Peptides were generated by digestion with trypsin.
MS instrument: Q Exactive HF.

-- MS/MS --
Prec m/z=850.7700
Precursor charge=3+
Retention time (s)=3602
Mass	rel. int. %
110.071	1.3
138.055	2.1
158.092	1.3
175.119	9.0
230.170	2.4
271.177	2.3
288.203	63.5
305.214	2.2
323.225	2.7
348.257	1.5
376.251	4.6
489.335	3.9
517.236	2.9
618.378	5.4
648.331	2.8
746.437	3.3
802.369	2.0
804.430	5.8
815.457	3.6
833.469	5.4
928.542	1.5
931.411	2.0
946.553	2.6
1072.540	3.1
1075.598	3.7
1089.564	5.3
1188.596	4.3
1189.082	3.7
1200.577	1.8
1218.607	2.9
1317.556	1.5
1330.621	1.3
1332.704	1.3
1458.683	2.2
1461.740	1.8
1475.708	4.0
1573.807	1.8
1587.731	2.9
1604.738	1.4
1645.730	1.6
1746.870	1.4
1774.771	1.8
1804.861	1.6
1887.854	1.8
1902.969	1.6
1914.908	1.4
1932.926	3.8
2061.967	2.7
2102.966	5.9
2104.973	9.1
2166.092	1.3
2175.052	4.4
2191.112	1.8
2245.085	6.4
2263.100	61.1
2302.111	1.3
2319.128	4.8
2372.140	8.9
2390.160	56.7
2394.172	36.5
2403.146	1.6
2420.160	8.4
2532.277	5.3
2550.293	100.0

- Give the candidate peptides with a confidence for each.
  (+304.21)-AIEQSIEQEEGLN(+0.98)RSSADLR
Assignment confidence: 98%

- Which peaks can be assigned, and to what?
    158.09 y1-NH3
  175.12 y1
  271.18 y2-NH3
  288.20 y2
  305.21 whole tag
  348.26 a1
  376.25 b1
  489.34 b2
  618.38 b3
  648.33 y6
  746.44 b4
  804.43 y7
  815.46 b5-H2O
  833.47 b5
  928.54 b6-H2O
  946.55 b6
  1072.54 y10-NH3
  1075.60 b7
  1089.56 y10
  1188.60 b19 2+
  1218.61 y11
  1330.62 y12-NH3
  1332.70 b9
  1458.68 y13-NH3
  1461.74 b10
  1475.71 y13
  1587.73 y14-NH3
  1604.74 y14
  1746.87 b13
  1804.86 y16
  1902.97 b14
  1914.91 y17-H2O
  1932.93 y17
  2061.97 y18
  2175.05 y19
  2245.09 b18-H2O
  2263.10 b18
  2550.29 p

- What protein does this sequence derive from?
  Syntaxin-1B (Stx1b, P61265), residues 94 to 113.